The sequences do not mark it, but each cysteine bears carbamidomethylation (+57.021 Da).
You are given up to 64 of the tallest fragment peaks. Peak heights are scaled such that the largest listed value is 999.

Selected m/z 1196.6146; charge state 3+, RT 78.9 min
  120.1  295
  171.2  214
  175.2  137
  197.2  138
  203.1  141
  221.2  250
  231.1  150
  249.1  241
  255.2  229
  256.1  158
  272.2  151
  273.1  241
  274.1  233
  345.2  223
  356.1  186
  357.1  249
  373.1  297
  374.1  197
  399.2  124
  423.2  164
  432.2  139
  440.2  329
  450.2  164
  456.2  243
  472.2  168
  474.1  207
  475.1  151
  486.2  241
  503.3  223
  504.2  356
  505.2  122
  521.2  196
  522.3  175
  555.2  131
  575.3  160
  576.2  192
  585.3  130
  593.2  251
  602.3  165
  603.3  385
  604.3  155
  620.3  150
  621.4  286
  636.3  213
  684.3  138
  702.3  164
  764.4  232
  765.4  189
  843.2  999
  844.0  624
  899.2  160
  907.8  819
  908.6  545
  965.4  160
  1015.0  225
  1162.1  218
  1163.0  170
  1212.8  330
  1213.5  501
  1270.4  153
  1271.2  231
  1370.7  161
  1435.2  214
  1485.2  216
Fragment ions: y1 = 175.2; y2 = 272.2; y4 = 440.2; y6 = 636.3; y7 = 764.4; y15²⁺ = 844.0; y16²⁺ = 907.8; y17²⁺ = 965.4; y18²⁺ = 1015.0; y22²⁺ = 1213.5; y25²⁺ = 1370.7; y26²⁺ = 1435.2; y27²⁺ = 1485.2; b2 = 249.1; b4 = 450.2; b5 = 521.2; b6 = 620.3; y4-NH3 = 423.2; b2-H2O = 231.1; b4-H2O = 432.2; b5-H2O = 503.3; b5-NH3 = 504.2; b6-H2O = 602.3; b6-NH3 = 603.3; b7-NH3 = 702.3; imm(F) = 120.1; b5-NH3+i = 505.2; b6-NH3+i = 604.3
Ranking:
  FTNSAVVETVDTPVVVDEPRPVEN(deam)VEQPVPAPR 0.55
  FTNSAVVETVDTPVVVDEPRPVENVEQ(deam)PVPAPR 0.35
Localization is not certain.
Neutral mass: 3586.822 Da

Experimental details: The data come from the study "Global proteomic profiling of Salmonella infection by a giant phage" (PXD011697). Derived from Salmonella phage SPN3US. Experimental condition: material: cells; medium: M9CA medium with glucose. The peptides result from digestion with trypsin. The instrument was Orbitrap Fusion Lumos. The fragment scans are low resolution (about ±0.5 m/z).